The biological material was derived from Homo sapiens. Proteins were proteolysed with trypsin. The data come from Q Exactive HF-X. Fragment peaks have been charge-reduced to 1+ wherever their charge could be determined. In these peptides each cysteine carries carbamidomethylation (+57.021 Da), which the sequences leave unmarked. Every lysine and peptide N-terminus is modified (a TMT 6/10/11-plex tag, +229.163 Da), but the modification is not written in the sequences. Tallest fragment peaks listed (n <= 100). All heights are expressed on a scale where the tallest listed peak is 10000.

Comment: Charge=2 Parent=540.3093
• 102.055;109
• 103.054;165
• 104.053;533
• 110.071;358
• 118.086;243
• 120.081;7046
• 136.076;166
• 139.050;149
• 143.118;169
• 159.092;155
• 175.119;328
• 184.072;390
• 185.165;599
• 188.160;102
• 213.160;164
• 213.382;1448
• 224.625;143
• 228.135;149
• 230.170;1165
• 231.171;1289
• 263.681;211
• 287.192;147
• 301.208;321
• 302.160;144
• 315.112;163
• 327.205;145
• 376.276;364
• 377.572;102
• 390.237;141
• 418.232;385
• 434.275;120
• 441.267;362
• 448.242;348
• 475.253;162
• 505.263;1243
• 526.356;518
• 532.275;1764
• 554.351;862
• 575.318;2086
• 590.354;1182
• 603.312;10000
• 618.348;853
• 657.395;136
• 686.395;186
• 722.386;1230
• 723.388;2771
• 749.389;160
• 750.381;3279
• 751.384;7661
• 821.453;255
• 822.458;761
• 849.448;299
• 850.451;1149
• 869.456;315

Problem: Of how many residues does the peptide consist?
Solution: Residues: 9.

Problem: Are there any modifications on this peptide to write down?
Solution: No, nothing to report.

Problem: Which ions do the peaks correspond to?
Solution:
- b5, 603.312
- imm. F, 120.081
- b6, 750.381
- a5, 575.318
- b4, 532.275
- y2, 231.171
- a6, 722.386
- intact tag, 230.170
- imm. M, 104.053
- b2, 418.232
- b7, 849.448
- a7, 821.453
- y1, 118.086
- y2-H2O, 213.160
- b3, 475.253
- b1, 287.192
- a2, 390.237

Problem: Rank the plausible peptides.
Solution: GMGGAFVLV
Reliability: secure, 99%

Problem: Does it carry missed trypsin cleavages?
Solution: Missed sites: 0.